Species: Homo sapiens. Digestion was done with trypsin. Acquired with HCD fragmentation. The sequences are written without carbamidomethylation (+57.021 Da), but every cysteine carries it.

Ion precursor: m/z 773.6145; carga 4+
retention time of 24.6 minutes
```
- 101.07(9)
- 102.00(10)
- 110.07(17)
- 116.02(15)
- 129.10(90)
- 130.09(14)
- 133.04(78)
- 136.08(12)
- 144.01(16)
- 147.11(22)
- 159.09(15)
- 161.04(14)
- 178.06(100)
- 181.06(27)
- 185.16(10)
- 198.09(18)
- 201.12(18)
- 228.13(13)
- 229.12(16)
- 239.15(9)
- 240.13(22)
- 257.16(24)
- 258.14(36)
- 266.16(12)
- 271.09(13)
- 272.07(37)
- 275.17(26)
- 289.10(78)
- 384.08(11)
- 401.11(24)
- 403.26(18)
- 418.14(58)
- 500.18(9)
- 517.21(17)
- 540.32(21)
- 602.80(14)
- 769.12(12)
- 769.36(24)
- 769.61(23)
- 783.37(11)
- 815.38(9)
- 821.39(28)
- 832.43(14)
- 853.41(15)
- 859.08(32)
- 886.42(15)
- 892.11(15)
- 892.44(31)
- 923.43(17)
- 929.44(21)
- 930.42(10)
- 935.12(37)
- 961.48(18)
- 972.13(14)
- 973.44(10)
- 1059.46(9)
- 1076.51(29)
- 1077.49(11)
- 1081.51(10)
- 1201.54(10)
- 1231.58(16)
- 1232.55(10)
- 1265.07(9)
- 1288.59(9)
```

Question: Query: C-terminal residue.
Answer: It is lysine (K).

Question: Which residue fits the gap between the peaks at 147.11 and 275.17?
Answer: The gap equals 128.06 and corresponds to glutamine (Q), which has a residue mass of 128.06.

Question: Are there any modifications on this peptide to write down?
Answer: No, none to report.

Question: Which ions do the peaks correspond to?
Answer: y1 = 147.11; y2 = 275.17; y3 = 403.26; y4 = 540.32; y6 = 832.43; y7 = 961.48; y8 = 1076.51; y9²⁺ = 602.80; y17²⁺ = 1081.51; y18³⁺ = 783.37; y19²⁺ = 1231.58; y19³⁺ = 821.39; y20³⁺ = 859.08; y21³⁺ = 892.11; y22³⁺ = 935.12; b2 = 289.10; b3 = 418.14; b4 = 517.21; b7 = 930.42; y1-H2O = 129.10; y1-NH3 = 130.09; y2-H2O = 257.16; y2-NH3 = 258.14; y8-NH3 = 1059.46; b2-H2O = 271.09; b2-NH3 = 272.07; b3-NH3 = 401.11; b4-NH3 = 500.18; a1 = 133.04; precursor-H2O⁴⁺ = 769.12; precursor-NH3⁴⁺ = 769.36; int(EV-CO) = 201.12; int(IN) = 228.13; int(EV) = 229.12; int(HK) = 266.16; Imm-Q = 101.07; Imm-H = 110.07; Imm-Y = 136.08; Imm-W = 159.09; precursor-NH3⁴⁺+i = 769.61; y21³⁺+i = 892.44

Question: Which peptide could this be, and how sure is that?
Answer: CQEVINWLDRNQMAEKDEYEHKQK (99%)

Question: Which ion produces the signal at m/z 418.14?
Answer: Peak at m/z 418.14, assigned b3: the first 3 residues (CQE), charge 1+.